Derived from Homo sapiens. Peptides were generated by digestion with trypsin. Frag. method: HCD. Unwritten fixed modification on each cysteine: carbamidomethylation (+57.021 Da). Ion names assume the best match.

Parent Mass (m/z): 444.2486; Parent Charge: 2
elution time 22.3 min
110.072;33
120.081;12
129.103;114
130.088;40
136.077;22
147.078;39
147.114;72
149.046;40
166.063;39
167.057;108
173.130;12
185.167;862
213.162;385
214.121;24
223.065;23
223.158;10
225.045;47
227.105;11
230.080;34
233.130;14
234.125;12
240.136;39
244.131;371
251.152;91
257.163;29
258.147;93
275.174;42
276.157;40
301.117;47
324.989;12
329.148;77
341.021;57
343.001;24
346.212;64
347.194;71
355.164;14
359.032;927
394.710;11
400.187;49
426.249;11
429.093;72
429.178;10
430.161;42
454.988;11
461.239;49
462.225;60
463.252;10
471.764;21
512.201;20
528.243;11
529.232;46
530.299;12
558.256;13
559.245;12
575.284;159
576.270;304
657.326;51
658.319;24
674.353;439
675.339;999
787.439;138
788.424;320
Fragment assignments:
ion	m/z
y1	147.114
y2	275.174
y3	346.212
y4	461.239
y5	576.270
y6	675.339
y7	788.424
y7++	394.710
b2	213.162
y1-H2O	129.103
y1-NH3	130.088
y2-H2O	257.163
y2-NH3	258.147
y5-H2O	558.256
y5-NH3	559.245
y6-H2O	657.326
a2	185.167
internal-N(+0.98)DAQ	430.161
Peptide call: VLVN(+0.98)DAQK
Conf.: 95%
Not ruled out: VLVNDAQ(+0.98)K (5%)
These differ only in where the modification sits.
Mods: deamidation on N4
Molecular formula: C38H66N10O14
Intensity explained: 51%
Taxon: Homo sapiens
Neutral mass: 886.483 Da